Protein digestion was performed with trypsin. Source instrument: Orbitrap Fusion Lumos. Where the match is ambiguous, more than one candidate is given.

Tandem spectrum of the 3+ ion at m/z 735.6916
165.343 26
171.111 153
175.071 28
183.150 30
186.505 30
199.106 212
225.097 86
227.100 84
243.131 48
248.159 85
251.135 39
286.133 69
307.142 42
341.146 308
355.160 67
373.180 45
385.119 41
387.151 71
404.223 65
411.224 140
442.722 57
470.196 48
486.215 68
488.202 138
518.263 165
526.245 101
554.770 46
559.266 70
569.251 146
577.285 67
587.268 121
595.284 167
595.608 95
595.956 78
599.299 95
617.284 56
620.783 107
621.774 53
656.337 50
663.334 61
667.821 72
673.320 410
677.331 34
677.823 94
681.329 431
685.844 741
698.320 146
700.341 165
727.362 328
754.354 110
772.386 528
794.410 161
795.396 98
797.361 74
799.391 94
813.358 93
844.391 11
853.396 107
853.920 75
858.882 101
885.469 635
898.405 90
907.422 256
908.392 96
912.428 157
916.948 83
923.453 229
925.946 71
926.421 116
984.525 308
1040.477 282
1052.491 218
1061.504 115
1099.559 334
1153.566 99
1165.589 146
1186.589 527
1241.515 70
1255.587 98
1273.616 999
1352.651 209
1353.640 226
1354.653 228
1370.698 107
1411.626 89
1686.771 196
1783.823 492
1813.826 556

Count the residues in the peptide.
19 residues.

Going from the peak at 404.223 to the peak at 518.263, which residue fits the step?
Observed 114.040, residue mass 114.043, matched to asparagine (N).

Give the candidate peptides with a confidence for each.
{"DVVHQM(+15.99)SVQLEELYNGATR": "98%"}

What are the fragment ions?
404.223 = y4, 518.263 = y5, 577.285 = b10(2+), 663.334 = y6-H2O, 681.329 = y6, 754.354 = b13-NH3(2+), 794.410 = y7, 813.358 = b7, 844.391 = b14(2+), 912.428 = b8, 923.453 = y8, 1040.477 = b9, 1052.491 = y9, 1153.566 = b10, 1165.589 = y10, 1411.626 = b12, 1783.823 = b15-H2O
Probably co-isolated: TPSSDVLVFDYTK (2+, m/z 736.37): 199.106 = b2, 248.159 = y2, 411.224 = y3, 526.245 = y4, 587.268 = b6, 673.320 = y5, 772.386 = y6, 885.469 = y7, 1061.504 = b10, 1099.559 = y9, 1186.589 = y10